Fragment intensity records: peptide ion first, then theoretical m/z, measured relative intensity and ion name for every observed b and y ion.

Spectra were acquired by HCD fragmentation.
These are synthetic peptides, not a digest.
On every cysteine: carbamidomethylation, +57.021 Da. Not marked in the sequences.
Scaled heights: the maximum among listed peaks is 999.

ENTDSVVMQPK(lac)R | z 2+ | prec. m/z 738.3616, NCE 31
175.1190(328) "y1",
244.0928(132) "b2",
345.1405(9) "b3",
375.2350(19) "y2",
415.7313(5) "y6++",
460.1674(52) "b4",
472.2878(692) "y3",
547.1995(56) "b5",
566.2950(22) "y9++",
600.3464(328) "y4",
646.2679(58) "b6",
731.3868(791) "y5",
745.3363(52) "b7",
830.4553(999) "y6",
876.3768(7) "b8",
929.5237(229) "y7",
1004.4354(6) "b9",
1016.5557(242) "y8",
1131.5826(141) "y9",
1232.6304(52) "y10",
1346.6732(4) "y11"

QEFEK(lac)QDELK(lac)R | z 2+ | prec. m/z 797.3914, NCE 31
175.1190(669) "y1",
258.1085(565) "b2",
375.2350(396) "y2",
405.1768(188) "b3",
430.7272(6) "y6++",
488.3191(320) "y3",
530.7853(123) "y7++",
534.2195(85) "b4",
595.3066(5) "y8++",
610.2775(4) "b9++",
617.3617(478) "y4",
668.8408(65) "y9++",
710.3356(11) "b10++",
732.3887(934) "y5",
734.3356(53) "b5",
860.4472(999) "y6",
1060.5634(747) "y7",
1106.4636(7) "b8",
1189.6060(435) "y8",
1336.6743(605) "y9",
1465.7169(72) "y10"

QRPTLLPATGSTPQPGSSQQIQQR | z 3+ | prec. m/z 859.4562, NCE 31
175.1190(544) "y1",
285.1670(94) "b2",
303.1775(42) "y2",
403.7478(24) "b7++",
431.2361(51) "y3",
439.2664(12) "b8++",
489.7902(30) "b9++",
516.2651(12) "y9++",
518.3009(14) "b10++",
544.3202(166) "y4",
561.8170(37) "b11++",
564.7914(594) "y10++",
596.3515(111) "b5",
612.3408(56) "b12++",
672.3787(74) "y5",
677.3471(166) "y12++",
709.4355(512) "b6",
727.8710(50) "y13++",
800.4373(81) "y6",
801.9335(20) "b16++",
806.4883(20) "b7",
877.5254(97) "b8",
887.4694(72) "y7",
934.4665(44) "y18++",
974.5014(79) "y8",
978.5731(14) "b9",
1031.5228(172) "y9",
1035.5946(58) "b10",
1122.6266(16) "b11",
1128.5756(999) "y10",
1146.6007(19) "y22++",
1223.6743(240) "b12",
1256.6342(15) "y11",
1353.6870(237) "y12",
1448.7856(79) "b14",
1598.7881(9) "y15",
1699.8358(16) "y16"

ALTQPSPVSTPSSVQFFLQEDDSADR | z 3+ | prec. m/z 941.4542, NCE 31
175.1190(615) "y1",
185.1284(519) "b2",
286.1761(238) "b3",
290.1459(140) "y2",
361.1830(138) "y3",
414.2347(314) "b4",
448.2150(474) "y4",
468.1887(16) "y8++",
511.2875(34) "b5",
524.7307(55) "y9++",
563.2420(314) "y5",
598.2650(21) "y10++",
598.3195(234) "b6",
678.2689(388) "y6",
695.3723(44) "b7",
794.4407(178) "b8",
807.3115(664) "y7",
872.3947(5) "y15++",
881.4727(68) "b9",
920.9210(153) "y16++",
935.3701(898) "y8",
971.4449(28) "y17++",
982.5204(270) "b10",
1014.9609(16) "y18++",
1048.4541(999) "y9",
1079.5731(10) "b11",
1113.0215(61) "y20++",
1156.5375(10) "y21++",
1166.6052(46) "b12",
1195.5226(558) "y10",
1253.6372(71) "b13",
1342.5909(395) "y11",
1352.7056(75) "b14",
1470.6495(301) "y12",
1480.7642(219) "b15",
1569.7180(26) "y13",
1627.8326(56) "b16",
1840.8348(69) "y16"

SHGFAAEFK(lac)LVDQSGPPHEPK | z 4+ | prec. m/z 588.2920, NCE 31
147.1128(265) "y1",
225.0982(336) "b2",
244.1656(999) "y2",
250.6162(18) "b5++",
282.1197(71) "b3",
286.1348(32) "b6++",
352.6899(142) "y6++",
373.2082(130) "y3",
381.2007(86) "y7++",
424.1903(57) "b8++",
424.7167(44) "y8++",
429.1881(228) "b4",
488.7460(114) "y9++",
500.2252(391) "b5",
501.9316(156) "y13+++",
510.2671(178) "y4",
546.2595(199) "y10++",
550.9544(42) "y14+++",
571.2623(659) "b6",
595.7936(651) "y11++",
607.3198(151) "y5",
641.3267(11) "y17+++",
652.3357(567) "y12++",
690.3495(554) "y18+++",
700.3049(889) "b7",
704.3726(519) "y6",
752.3937(192) "y13++",
761.3940(567) "y7",
795.3834(24) "b14++",
825.9279(10) "y14++",
847.3734(501) "b8",
848.4261(921) "y8",
890.4492(14) "y15++",
961.4863(84) "y17++",
976.4847(97) "y9",
1047.4894(237) "b9",
1063.5312(33) "y19++",
1091.5116(392) "y10",
1160.5735(60) "b10",
1190.5801(76) "y11",
1303.6641(29) "y12"

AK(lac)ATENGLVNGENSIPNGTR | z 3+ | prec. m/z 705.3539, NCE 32
175.1190(451) "y1",
272.1605(314) "b2",
272.6455(72) "y5++",
333.1881(96) "y3",
343.1976(81) "b3",
344.1690(38) "b6++",
372.6798(5) "b7++",
444.2453(63) "b4",
447.2310(90) "y4",
478.7560(19) "b9++",
494.2463(25) "y9++",
535.7775(20) "b10++",
544.2838(999) "y5",
564.2882(94) "b11++",
687.3308(316) "b6",
744.3522(143) "b7",
744.3999(237) "y7",
857.4363(55) "b8",
858.4428(207) "y8",
956.5048(51) "b9",
987.4854(54) "y9",
1044.5068(131) "y10",
1070.5476(6) "b10",
1158.5498(305) "y11",
1257.6182(40) "y12",
1370.7023(5) "y13"

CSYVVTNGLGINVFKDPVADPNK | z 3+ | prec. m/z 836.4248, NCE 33
147.1128(158) "y1",
248.0699(428) "b2",
261.1557(139) "y2",
358.2085(999) "y3",
411.1333(753) "b3",
428.2140(29) "y8++",
473.2354(118) "y4",
510.2017(195) "b4",
544.2725(145) "y5",
565.7957(26) "y10++",
672.3513(41) "y12++",
740.3937(648) "y7",
757.4041(88) "y14++",
842.4568(83) "y16++",
855.4207(179) "y8",
881.3822(35) "b8",
899.4783(89) "y17++",
950.0021(166) "y18++",
983.5156(114) "y9",
999.5364(203) "y19++",
1049.0706(66) "y20++",
1130.5841(308) "y10",
1130.6023(308) "y21++",
1229.6525(78) "y11",
1343.6954(203) "y12",
1456.7794(72) "y13",
1513.8009(106) "y14"